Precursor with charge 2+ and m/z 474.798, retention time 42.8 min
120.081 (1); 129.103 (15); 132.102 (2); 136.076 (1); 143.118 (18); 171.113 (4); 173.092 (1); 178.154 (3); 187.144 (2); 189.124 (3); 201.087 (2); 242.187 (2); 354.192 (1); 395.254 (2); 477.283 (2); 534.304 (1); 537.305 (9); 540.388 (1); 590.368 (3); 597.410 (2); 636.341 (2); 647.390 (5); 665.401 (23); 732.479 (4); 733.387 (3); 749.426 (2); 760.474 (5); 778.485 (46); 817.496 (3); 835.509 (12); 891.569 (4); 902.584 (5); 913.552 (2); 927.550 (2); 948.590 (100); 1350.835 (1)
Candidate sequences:
1. GLLKKGYGL, high
Mods: none | Intensity explained: 78% | Neutral mass: 947.581 Da | Stretches of unproven order: none
Peak labels: y1 (132.10), y2 (189.12), y5 (537.31), y6 (665.40), y7 (778.49), y8 (891.57), b2 (171.11), b5 (540.39), b6 (597.41), b7 (760.47), b8 (817.50), a2 (143.12), a7 (732.48), parent (948.59), int(LK) (242.19), int(KKGY) (477.28), Imm-Y (136.08)

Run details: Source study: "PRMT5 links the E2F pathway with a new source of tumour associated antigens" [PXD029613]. The sample analysed here came from Homo sapiens. The sample: strain: HCT116; material: colon cancer cells. Data were acquired on peptides that had not been treated with a protease. Instrument of acquisition: Orbitrap Fusion Lumos.